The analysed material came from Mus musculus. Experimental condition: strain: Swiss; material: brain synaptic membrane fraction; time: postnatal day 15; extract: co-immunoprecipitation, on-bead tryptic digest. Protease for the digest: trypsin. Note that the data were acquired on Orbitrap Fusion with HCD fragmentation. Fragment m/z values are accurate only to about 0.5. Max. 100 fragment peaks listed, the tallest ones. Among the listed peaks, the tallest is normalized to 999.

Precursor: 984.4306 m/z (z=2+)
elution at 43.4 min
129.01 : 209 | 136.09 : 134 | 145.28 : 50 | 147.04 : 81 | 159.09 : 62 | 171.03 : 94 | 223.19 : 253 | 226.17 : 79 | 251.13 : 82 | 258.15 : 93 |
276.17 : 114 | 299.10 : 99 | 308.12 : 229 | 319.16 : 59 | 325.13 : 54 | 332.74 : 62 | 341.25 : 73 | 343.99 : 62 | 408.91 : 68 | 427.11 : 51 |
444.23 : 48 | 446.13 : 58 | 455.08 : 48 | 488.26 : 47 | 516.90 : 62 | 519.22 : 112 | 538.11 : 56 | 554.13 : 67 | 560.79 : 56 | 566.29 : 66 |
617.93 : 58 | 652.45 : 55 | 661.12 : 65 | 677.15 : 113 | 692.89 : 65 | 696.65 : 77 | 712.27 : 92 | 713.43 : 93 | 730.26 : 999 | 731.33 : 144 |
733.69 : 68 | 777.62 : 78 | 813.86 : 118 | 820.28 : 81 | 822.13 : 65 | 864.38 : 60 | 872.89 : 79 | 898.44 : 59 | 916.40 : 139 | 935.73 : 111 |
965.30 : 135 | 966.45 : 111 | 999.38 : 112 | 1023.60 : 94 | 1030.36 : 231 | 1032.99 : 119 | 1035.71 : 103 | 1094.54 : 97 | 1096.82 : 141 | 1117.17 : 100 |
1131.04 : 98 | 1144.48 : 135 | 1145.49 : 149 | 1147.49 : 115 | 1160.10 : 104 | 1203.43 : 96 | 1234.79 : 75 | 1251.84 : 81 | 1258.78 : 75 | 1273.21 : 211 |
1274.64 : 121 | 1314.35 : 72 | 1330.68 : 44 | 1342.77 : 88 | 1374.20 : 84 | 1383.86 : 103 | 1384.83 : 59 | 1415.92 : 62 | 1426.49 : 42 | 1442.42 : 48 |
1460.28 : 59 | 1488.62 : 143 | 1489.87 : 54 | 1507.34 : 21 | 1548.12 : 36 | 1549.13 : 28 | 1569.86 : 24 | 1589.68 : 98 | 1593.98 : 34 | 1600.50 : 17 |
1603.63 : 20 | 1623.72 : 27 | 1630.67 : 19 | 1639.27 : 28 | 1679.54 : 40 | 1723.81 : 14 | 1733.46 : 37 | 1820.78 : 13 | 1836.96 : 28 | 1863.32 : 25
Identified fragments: 147.04 y1, 276.17 y2, 519.22 y4, 730.26 y6, 916.40 y7, 1030.36 y9, 1144.48 y10, 1488.62 y13, 1589.68 y14, 251.13 b2, 308.12 b3, 129.01 y1-H2O, 258.15 y2-H2O, 444.23 y3-H2O, 712.27 y6-H2O, 898.44 y7-H2O, 677.15 b7-H2O, 223.19 a2, 136.09 imm. Y, 159.09 imm. W, 731.33 y6 iso1
ID: SYGATSQENGGWPNGWEK, confident, 99%
PTMs: none
Chemical formula: C86H118N24O30
Precursor error: +1.1 ppm
From protein: Vesicular glutamate transporter 2 (Slc17a6, Q8BLE7)
Protein positions: 543-560
Taxon: Mus musculus
Precursor neutral mass: 1966.847 Da
Order taken from the database: S1-Y2, S6-E8, P13-N14, G15-W16